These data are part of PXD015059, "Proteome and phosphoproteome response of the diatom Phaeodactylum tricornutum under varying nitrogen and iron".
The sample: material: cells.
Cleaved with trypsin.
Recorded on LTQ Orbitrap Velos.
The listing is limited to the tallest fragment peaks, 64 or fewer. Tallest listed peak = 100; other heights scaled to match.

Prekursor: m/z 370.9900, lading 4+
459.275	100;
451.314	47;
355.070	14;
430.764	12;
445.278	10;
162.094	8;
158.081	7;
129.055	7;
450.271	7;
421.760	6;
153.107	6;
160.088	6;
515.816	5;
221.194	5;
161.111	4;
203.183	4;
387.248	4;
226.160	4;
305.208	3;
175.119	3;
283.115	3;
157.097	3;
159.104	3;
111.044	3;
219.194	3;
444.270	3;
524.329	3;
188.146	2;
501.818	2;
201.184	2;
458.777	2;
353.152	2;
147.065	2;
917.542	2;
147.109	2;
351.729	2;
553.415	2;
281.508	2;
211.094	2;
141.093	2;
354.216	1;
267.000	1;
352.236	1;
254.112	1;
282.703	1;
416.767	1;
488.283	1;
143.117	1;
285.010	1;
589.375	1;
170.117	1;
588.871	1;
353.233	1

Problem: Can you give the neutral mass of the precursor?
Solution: First m/z − 1.00728, then × 4: 1479.931 Da.

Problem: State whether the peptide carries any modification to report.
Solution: Yes. The peptide carries the following: an iTRAQ 8-plex tag on the N-terminus and an iTRAQ 8-plex tag on K9.

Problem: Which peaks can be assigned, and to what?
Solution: y1 +K(itraq8) 451.31, y1(2+) 226.16, y2(2+) +I 282.70, b4(2+) 351.73, b5(2+) +A 387.25, b6(2+) +S 430.76, b7 +G 917.54, b7(2+) 459.28, b8(2+) +I 515.82, b6-18(2+) 421.76, b7-18(2+) 450.27, tag ion 305.21

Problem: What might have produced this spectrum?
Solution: {"(itraq8)-GRALASGIK(itraq8)": "98%"}

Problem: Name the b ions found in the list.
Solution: b4, b5, b6, b7 and b8.